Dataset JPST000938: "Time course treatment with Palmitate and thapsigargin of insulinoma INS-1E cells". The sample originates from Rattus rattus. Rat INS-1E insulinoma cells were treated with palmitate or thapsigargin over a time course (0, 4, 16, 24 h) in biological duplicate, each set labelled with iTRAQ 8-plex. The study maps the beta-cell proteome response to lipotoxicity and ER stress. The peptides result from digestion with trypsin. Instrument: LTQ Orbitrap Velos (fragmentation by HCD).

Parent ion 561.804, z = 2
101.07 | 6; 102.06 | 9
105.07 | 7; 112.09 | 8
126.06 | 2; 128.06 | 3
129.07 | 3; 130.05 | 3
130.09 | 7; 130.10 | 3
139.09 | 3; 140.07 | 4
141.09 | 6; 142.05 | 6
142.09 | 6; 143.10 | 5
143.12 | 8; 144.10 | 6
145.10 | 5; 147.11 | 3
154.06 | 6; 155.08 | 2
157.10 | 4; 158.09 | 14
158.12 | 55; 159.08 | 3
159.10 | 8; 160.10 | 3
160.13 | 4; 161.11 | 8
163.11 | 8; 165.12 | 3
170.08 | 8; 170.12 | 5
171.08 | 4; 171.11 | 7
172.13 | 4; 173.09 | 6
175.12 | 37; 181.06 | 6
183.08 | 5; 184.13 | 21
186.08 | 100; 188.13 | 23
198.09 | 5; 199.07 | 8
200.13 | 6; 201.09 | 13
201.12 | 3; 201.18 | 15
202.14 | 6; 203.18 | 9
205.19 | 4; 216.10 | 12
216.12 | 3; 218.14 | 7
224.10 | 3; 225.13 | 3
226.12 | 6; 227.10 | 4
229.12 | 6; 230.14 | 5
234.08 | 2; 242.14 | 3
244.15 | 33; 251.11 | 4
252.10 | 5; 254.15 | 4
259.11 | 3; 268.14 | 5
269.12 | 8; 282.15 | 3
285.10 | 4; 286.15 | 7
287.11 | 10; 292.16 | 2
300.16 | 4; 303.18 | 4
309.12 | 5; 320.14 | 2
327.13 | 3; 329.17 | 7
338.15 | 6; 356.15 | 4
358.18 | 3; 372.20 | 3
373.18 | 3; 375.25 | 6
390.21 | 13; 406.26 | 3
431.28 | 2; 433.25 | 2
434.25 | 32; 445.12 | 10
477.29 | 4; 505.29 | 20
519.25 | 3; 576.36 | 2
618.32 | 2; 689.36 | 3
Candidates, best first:
1. [iTRAQ8plex]-EAVESQR: near certain, 99%
Mods: an iTRAQ 8-plex tag on the N-terminus
Elemental formula: C39[13C]7H79N14[15N]O17
Matched intensity: 21%
Cleavages seen: 6 of 6
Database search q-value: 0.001
Measured neutral mass: 1121.593 Da
Identified fragments: 175.12 -> y1+ | 303.18 -> y2+ | 390.21 -> y3+ | 519.25 -> y4+ | 618.32 -> y5+ | 689.36 -> y6+ | 434.25 -> b1+ | 505.29 -> b2+ | 158.09 -> y1-NH3+ | 286.15 -> y2-NH3+ | 372.20 -> y3-H2O+ | 373.18 -> y3-NH3+ | 406.26 -> a1+ | 477.29 -> a2+ | 576.36 -> a3+ | 101.07 -> imm Q | 102.06 -> imm E | 112.09 -> imm R-NH3